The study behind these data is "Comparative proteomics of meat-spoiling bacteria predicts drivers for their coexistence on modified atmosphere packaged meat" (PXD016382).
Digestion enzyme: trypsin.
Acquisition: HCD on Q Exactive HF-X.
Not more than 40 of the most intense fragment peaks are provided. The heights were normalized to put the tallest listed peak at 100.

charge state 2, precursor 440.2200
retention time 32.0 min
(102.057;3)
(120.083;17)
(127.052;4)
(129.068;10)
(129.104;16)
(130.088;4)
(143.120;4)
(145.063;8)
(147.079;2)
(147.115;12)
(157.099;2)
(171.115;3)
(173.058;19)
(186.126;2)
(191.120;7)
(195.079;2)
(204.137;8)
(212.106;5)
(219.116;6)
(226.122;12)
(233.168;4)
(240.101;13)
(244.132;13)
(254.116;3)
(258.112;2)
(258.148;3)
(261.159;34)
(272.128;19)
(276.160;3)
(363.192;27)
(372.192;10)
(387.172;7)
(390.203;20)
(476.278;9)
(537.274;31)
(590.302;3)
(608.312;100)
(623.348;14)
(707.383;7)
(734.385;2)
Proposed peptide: DGVAFEGGK
Confidence: 99%
Other possibilities: none found
Formula: C38H58N10O14
Precursor error: +13.7 ppm
Share of listed intensity explained: 74%
Cleavages seen: 7 of 8
Protein's organism: Carnobacterium maltaromaticum
Measured neutral mass: 878.425 Da
Peak identities: [(102.057, "E immonium"), (120.083, "F immonium"), (129.104, "y1-H2O+"), (130.088, "y1-NH3+"), (143.120, "VA-CO internal"), (145.063, "a2+"), (147.115, "y1+"), (157.099, "GV internal"), (171.115, "VA internal"), (173.058, "b2+"), (186.126, "y2-H2O+"), (191.120, "AF-CO internal"), (204.137, "y2+"), (219.116, "AF internal"), (244.132, "a3+"), (254.116, "b3-H2O+"), (261.159, "y3+"), (272.128, "b3+"), (372.192, "y4-H2O+"), (390.203, "y4+"), (537.274, "y5+"), (590.302, "y6-H2O+"), (608.312, "y6+"), (707.383, "y7+")]